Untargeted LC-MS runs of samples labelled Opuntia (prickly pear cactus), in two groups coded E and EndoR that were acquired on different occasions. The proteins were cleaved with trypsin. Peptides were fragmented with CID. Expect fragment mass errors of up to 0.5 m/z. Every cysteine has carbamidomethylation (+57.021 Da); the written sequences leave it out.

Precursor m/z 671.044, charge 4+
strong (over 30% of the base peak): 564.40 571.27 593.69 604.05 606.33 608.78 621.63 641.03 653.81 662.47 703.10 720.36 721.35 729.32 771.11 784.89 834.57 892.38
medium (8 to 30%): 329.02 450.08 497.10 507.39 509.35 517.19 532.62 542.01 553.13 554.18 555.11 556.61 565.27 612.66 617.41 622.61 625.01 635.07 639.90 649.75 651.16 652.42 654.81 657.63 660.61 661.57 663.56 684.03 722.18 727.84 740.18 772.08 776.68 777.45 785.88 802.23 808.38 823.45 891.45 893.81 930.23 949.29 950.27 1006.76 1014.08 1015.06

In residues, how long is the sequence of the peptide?
24 residues.

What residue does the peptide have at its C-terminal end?
Lysine (K).

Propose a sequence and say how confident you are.
KEAPAGDDDDDLDLFGDETEEEKK
Confidence in the match: very high

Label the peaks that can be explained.
y5+ (662.47); y7+ (892.38); y10++ (606.33); y12++ (720.36); y14++ (834.57); y19+++ (729.32); b6+ (554.18); b12++ (621.63); y5+ M+1 (663.56)

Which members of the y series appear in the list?
y5, y7, y10, y12, y14 and y19.